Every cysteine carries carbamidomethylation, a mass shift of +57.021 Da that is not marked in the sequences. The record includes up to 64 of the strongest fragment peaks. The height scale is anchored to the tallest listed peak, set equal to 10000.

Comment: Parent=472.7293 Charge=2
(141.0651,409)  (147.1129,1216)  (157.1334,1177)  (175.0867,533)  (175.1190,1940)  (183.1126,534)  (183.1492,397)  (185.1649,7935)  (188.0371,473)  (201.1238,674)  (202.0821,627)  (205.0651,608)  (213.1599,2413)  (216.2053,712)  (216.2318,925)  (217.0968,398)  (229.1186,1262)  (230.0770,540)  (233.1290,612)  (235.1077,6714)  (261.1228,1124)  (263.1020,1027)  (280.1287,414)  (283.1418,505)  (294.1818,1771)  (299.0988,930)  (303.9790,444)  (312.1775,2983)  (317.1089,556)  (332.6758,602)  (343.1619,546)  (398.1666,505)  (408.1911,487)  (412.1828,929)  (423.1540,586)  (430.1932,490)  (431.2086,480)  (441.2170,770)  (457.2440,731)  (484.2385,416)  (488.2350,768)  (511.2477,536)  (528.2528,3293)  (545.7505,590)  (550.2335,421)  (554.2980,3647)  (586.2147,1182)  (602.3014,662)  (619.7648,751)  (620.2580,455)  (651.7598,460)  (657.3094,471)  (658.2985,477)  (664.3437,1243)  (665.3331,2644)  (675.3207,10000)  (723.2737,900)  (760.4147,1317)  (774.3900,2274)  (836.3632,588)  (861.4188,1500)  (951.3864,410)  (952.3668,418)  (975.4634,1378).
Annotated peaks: 147.1129 y1; 235.1077 a2; 263.1020 b2; 294.1818 y2; 408.1911 internal-PYF; 457.2440 y3; 554.2980 y4; 665.3331 y5-NH3
Possible sequences:
- DFQPYFK (firm, 99%)
Modified residues: none | Molecular formula: C47H61N9O12 | Theoretical neutral mass: 943.4440 Da | Explained intensity: 22% | Cleavages seen: 5 of 6 | From protein: Peroxiredoxin-like 2A (PRXL2A, Q3ZBK2) | Protein positions: 112-118 | Organism: Bos taurus | Neutral mass: 943.444 Da
Looks chimeric with: IVLDNSVFSEHR, 3+, precursor 472.58. Ions: 175.1190 y1; 213.1599 b2; 312.1775 y2; 528.2528 y4; 675.3207 y5; 774.3900 y6; 861.4188 y7; 975.4634 y8

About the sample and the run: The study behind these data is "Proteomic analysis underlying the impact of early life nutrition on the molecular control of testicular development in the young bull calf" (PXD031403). Taxonomy: Bos taurus. Conditions of this sample: material: testes parenchyma. Digestion: trypsin. The peptide ions were fragmented by HCD; the mass spectrometer was Q Exactive.